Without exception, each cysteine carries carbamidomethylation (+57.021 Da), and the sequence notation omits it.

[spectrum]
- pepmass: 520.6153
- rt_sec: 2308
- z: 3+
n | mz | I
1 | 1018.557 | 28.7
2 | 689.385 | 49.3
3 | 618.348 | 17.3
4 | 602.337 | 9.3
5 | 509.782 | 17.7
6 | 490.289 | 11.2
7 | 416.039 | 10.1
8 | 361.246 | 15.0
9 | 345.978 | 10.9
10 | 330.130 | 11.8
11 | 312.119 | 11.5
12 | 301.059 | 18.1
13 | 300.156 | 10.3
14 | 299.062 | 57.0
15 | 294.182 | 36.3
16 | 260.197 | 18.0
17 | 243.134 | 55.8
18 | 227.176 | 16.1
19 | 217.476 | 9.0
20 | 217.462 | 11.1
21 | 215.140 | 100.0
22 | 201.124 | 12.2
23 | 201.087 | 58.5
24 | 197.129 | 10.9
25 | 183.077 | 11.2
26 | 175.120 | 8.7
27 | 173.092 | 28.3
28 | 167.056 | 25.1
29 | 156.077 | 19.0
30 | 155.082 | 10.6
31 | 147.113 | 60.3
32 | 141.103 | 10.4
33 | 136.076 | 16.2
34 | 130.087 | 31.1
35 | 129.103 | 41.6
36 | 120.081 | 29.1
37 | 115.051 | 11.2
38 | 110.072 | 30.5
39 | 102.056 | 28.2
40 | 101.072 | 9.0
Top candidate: LEAEVSK[GG]AQETIK
Assignment confidence: high, 99%
Runners-up: -
Modified residues: a diglycine remnant of ubiquitin on K7
Calculated mass: 1558.8203 Da
Share of listed intensity explained: 63%
Bond coverage: 8 of 12
Protein's organism: Homo sapiens
Neutral mass: 1558.824 Da
Fragment annotation: 147.11 is y1 +K | 260.20 is y2 +I | 361.25 is y3 +T | 490.29 is y4 +E | 618.35 is y5 +Q | 689.39 is y6 +A | 1018.56 is y8 +SK[GG] | 509.78 is y8^2 | 243.13 is b2 +LE | 129.10 is y1-18 | 130.09 is y1-17 | 215.14 is a2 | 173.09 is internal EA-28 | 183.08 is internal EA-18 | 201.09 is internal EA | 300.16 is internal AEV | 312.12 is internal EAE-18 | 330.13 is internal EAE | 101.07 is imm Q | 102.06 is imm E

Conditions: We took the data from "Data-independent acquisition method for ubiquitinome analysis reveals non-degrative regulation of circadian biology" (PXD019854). Derived from Homo sapiens. Conditions of this sample: strain: U2OS; material: cells; treatment: MG132 (proteasome inhibitor); dose: 10 µM; time: 4 h; medium: DMEM with 10% fetal bovine serum; extract: diGly (K-ε-GG) antibody enrichment; fraction: pool P2. Digestion: trypsin. MS2 spectra: HCD, acquired on Q Exactive.